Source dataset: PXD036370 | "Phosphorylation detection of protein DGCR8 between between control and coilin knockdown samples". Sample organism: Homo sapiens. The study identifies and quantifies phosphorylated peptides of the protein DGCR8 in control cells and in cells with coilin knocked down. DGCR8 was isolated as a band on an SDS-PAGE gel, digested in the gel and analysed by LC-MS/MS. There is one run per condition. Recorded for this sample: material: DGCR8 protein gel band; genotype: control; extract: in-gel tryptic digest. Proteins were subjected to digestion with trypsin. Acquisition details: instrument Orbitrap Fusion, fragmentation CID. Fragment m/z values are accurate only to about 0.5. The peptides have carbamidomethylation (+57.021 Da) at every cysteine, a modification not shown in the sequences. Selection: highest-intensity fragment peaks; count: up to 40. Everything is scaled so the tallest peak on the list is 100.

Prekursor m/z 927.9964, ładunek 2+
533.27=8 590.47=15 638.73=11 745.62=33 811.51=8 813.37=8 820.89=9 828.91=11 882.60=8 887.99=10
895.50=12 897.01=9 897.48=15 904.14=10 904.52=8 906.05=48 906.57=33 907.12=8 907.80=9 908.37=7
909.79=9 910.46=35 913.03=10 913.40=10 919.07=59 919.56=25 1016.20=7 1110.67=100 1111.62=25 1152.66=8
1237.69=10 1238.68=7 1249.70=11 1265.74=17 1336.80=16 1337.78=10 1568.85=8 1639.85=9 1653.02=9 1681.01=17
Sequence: VVTW(ox)SRPYFLGTGSIR (35%) / anything else (65%)
Observed mass: 1853.978 Da
Interpreted peaks:
533.27=8[y5] 590.47=15[y6] 638.73=11[?] 745.62=33[b6] 811.51=8[?] 813.37=8[?] 820.89=9[?] 828.91=11[y14²⁺] 882.60=8[?] 887.99=10[?]
895.50=12[?] 897.01=9[?] 897.48=15[?] 904.14=10[?] 904.52=8[?] 906.05=48[?] 906.57=33[?] 907.12=8[?] 907.80=9[?] 908.37=7[?]
909.79=9[?] 910.46=35[?] 913.03=10[?] 913.40=10[?] 919.07=59[prec-H2O²⁺] 919.56=25[?] 1016.20=7[?] 1110.67=100[y10] 1111.62=25[y10 M+1] 1152.66=8[b9]
1237.69=10[?] 1238.68=7[?] 1249.70=11[y11-NH3] 1265.74=17[b10] 1336.80=16[y12-NH3] 1337.78=10[y12-NH3 M+1] 1568.85=8[?] 1639.85=9[y14-NH3] 1653.02=9[a15] 1681.01=17[b15]